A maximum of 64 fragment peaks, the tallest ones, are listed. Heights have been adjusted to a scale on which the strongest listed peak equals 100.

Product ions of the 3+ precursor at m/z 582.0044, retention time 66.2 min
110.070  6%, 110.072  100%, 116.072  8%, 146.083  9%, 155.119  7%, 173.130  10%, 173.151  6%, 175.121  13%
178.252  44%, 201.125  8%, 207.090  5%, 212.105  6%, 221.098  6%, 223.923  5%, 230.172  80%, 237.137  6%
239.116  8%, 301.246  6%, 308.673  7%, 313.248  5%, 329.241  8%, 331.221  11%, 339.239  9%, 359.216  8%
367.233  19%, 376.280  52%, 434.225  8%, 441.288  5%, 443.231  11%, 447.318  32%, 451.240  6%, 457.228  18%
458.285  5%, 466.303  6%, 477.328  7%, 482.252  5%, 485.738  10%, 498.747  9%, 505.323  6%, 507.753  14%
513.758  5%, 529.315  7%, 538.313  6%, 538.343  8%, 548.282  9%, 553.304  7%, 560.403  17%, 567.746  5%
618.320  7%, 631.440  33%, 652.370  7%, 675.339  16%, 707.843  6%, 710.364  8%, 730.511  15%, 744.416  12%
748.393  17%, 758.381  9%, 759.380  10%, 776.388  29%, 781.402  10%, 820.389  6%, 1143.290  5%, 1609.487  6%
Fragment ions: y1 at 376.280 | y2 at 447.318 | y3 at 560.403 | y4 at 631.440 | y5 at 730.511 | b1 at 359.216 | b2 at 458.285 | b3 at 618.320 | b4 at 675.339 | b5 at 776.388 | b6++ at 457.228 | b7++ at 507.753 | b5-H2O at 758.381 | b7-H2O++ at 498.747 | b8-H2O++ at 548.282 | a1 at 331.221 | a5 at 748.393 | TV-CO internal at 173.130 | TV internal at 201.125 | TH internal at 239.116 | immonium H at 110.072 | whole tag at 230.172
Leading candidate: (+229.16)-EVC(+57.02)GTHTVAIAK(+229.16), probability 99%
Elemental formula: C70[13C]8H132N18[15N]2O22S; Monoisotopic mass: 1742.9755 Da; Error: +9.1 ppm; Backbone bonds with an ion: 11 of 11; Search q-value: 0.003

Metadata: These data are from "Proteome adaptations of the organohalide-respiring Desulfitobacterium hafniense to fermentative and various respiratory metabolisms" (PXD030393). Sample organism: Desulfitobacterium hafniense DCB-2. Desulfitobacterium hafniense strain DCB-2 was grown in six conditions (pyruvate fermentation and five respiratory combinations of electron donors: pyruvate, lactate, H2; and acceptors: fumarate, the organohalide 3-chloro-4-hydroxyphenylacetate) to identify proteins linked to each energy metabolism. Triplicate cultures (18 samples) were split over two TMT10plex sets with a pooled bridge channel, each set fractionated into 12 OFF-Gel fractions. Sample details: strain: DCB-2; material: cells; extract: OFF-Gel peptide fraction; fraction: 09. Proteins were digested with trypsin. Spectra from Orbitrap Fusion Lumos, fragmentation method HCD.